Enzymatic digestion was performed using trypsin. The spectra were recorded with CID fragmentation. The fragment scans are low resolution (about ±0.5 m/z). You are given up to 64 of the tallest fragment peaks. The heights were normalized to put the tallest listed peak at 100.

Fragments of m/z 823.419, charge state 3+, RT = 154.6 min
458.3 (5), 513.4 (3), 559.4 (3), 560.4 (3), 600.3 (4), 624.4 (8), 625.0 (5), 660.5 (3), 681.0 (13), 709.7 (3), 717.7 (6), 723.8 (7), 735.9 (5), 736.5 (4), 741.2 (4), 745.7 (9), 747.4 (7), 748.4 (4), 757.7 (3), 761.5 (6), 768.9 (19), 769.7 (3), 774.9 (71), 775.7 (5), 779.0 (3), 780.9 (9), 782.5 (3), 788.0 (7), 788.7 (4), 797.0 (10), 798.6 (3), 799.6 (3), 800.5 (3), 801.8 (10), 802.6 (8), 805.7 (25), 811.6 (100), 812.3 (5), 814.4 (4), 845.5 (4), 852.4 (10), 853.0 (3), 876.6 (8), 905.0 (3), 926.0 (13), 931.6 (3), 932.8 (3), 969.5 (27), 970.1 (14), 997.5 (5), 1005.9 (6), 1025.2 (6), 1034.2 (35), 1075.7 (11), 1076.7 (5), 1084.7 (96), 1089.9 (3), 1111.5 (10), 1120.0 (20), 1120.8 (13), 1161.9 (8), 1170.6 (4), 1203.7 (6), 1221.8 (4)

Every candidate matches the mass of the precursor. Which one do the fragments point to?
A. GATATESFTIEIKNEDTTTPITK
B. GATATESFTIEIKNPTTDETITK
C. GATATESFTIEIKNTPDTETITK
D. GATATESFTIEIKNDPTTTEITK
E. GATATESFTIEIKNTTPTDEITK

GATATESFTIEIKNEDTTTPITK, candidate A.

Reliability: almost certain
Identified fragments:
458.3	y4+
559.4	y5+
600.3	b7-H2O+
624.4	y11++
660.5	y6+
681.0	y12++
745.7	y13++
761.5	y7+
774.9	y21-H2O+++ or b22+++
780.9	y21+++
797.0	b15++
801.8	y14++
852.4	y15++
876.6	y8+
905.0	b17++
926.0	y16++
969.5	y17++
1005.9	b19++
1034.2	y18++
1075.7	y19-H2O++
1084.7	y19++
1120.0	y20++
1161.9	b22++ or y21-H2O++
1170.6	y21++
1221.8	b12+